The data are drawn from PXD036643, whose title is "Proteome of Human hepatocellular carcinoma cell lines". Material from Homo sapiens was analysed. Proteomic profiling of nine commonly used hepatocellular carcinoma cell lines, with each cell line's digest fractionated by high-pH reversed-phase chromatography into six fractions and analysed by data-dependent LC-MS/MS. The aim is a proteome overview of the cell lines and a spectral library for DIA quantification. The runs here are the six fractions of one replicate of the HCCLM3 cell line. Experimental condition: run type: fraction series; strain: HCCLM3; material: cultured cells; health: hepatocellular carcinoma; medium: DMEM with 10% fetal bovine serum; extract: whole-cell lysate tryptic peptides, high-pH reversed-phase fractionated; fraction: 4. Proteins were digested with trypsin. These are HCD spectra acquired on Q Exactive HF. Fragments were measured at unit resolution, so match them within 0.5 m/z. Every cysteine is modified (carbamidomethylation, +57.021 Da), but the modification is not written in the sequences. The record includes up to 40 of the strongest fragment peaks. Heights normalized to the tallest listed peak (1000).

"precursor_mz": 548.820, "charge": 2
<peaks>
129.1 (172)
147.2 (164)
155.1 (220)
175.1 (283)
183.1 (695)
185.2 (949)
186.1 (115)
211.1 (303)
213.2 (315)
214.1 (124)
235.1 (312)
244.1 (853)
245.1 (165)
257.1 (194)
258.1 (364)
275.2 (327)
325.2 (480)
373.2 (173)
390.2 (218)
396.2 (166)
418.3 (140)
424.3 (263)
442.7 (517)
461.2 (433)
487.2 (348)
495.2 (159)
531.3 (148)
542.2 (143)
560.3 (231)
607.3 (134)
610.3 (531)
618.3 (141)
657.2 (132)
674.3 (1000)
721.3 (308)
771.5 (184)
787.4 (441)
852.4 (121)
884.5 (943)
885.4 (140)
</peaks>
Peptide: IVPLNVADQK (firm)
Theoretical neutral mass: 1095.6288 Da | Cleavages seen: 8 of 9 | Species: Homo sapiens | Observed mass: 1095.625 Da | Peptide ends: one end was not made by the enzyme | Residues the ladder does not order: I1-V2
Ion assignments: y_6 = 674.3, a_2 = 185.2, y_8 = 884.5, y_8^2+ = 442.7, y_7 = 787.4, y_4 = 461.2, y_2 = 275.2, b_2 = 213.2, y_5 = 560.3, y_3 = 390.2, y_2-H2O = 257.1, y_3-NH3 = 373.2, y_1-H2O = 129.1, y_1 = 147.2, y_5-H2O = 542.2, y_8 isotope = 885.4, y_6-NH3 = 657.2